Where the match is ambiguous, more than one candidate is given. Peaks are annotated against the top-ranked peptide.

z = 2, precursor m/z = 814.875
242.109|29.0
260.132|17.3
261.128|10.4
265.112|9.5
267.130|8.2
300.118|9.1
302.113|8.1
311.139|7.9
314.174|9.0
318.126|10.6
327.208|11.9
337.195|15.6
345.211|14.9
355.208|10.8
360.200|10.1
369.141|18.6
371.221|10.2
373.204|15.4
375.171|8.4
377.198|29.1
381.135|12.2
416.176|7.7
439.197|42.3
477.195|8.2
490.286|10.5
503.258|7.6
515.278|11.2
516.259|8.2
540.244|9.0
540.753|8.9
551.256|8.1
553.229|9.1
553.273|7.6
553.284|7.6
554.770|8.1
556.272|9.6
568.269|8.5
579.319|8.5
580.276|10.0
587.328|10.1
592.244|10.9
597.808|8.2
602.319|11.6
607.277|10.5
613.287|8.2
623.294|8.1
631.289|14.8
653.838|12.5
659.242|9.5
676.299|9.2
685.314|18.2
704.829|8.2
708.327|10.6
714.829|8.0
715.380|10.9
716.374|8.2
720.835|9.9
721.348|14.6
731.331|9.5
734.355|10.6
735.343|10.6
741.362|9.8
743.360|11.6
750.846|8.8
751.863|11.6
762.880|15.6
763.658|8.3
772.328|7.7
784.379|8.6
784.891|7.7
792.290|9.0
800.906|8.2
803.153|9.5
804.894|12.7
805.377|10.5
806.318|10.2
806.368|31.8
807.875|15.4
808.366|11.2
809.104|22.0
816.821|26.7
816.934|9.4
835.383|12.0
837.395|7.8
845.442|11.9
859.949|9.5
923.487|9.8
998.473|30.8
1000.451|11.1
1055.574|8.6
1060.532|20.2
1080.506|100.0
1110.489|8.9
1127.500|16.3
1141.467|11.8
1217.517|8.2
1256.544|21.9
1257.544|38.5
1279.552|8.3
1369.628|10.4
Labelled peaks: b3-H2O at 242.109, a4 at 345.211, b4 at 373.204, y3 at 377.198, y4 at 490.286, b6-H2O at 613.287, b6 at 631.289, y11++ at 685.314, y12++ at 720.835, y6 at 721.348, precursor-NH3++ at 806.368, y7 at 835.383, y8 at 998.473, y9-NH3 at 1110.489, y9 at 1127.500, y10 at 1256.544, y11 at 1369.628
First choice: STAIEEYNC[Carbamidomethyl]ALTEK (confidence 99%)
Modified residues: carbamidomethylation on C9 | Molecular formula: C68H109N17O27S | Matched intensity: 23% | Protein: Centromere/kinetochore protein zw10 homolog (ZW10, O43264) | Position in protein: 116-129 | Organism: Homo sapiens | Neutral mass: 1627.735 Da

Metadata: Taxon: Homo sapiens. The sample: material: esophagogastric junction tissue. Proteins were digested with trypsin. The instrument used was autoflex.